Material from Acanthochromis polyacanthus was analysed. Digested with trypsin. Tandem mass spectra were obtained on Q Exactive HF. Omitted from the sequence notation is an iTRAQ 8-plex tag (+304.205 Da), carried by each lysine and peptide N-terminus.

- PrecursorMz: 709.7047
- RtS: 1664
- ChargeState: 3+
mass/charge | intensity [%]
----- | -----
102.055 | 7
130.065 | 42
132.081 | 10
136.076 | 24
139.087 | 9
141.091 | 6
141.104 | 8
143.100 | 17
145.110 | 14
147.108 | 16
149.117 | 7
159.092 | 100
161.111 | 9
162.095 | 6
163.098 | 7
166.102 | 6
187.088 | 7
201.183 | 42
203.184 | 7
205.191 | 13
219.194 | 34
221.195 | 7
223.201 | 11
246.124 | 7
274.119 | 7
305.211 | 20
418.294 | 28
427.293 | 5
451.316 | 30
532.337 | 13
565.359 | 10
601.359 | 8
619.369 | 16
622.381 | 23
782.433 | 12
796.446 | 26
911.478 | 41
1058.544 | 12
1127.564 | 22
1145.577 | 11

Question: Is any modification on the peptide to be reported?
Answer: Nope.

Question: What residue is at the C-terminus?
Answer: K = lysine.

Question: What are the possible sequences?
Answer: INSYEFSWSSGNK
How sure: 99%

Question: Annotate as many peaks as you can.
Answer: 159.092 (immonium W); 911.478 (b5); 451.316 (y1); 418.294 (b1); 796.446 (y5); 136.076 (immonium Y); 622.381 (y3); 1127.564 (b7-H2O); 305.211 (intact tag); 619.369 (b3); 532.337 (b2); 1058.544 (b6); 782.433 (b4); 1145.577 (b7); 565.359 (y2); 601.359 (b3-H2O); 246.124 (internal SW-CO); 274.119 (internal SW); 102.055 (immonium E)

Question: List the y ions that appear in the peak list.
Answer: y1, y2, y3 and y5.